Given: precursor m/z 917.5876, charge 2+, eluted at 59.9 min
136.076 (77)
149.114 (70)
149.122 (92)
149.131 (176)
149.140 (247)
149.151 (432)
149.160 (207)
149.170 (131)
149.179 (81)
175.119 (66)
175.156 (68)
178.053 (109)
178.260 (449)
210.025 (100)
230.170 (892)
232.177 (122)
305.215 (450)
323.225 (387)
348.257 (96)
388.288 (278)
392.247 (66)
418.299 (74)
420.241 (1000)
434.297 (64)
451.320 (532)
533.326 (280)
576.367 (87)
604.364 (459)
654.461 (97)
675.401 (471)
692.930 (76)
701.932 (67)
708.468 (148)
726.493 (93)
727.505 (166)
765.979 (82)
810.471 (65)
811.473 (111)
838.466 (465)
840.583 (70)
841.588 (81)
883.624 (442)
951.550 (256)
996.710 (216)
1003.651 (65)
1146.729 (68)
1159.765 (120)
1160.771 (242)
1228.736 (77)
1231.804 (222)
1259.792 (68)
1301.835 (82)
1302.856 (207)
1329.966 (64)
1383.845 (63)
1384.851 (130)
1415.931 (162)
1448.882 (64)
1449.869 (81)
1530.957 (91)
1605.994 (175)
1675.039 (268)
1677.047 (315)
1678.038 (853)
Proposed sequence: (+304.21)-DIAAYIK(+304.21)K(+304.21) (confidence 99%)
Modifications: a TMTpro tag on the N-terminus, a TMTpro tag on K7 and a TMTpro tag on K8
Theoretical neutral mass: 1833.1546 Da
Mass error: +3.3 ppm
Species: Mus musculus
Precursor neutral mass: 1833.161 Da
Order taken from the database: none
Ion assignments: 451.320 y(1); 883.624 y(2); 996.710 y(3); 1159.765 y(4); 1301.835 y(6); 420.241 b(1); 533.326 b(2); 604.364 b(3); 675.401 b(4); 838.466 b(5); 951.550 b(6); 1383.845 b(7); 434.297 y(1)-17; 392.247 a(1); 576.367 a(3); 810.471 a(5); 136.076 immonium Y; 305.215 cleaved tag

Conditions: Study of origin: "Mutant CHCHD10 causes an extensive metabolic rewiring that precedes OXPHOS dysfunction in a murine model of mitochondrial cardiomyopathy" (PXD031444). The sample originates from Mus musculus. The protease here was trypsin. Fragment spectra were generated by HCD and measured on Orbitrap Fusion Lumos.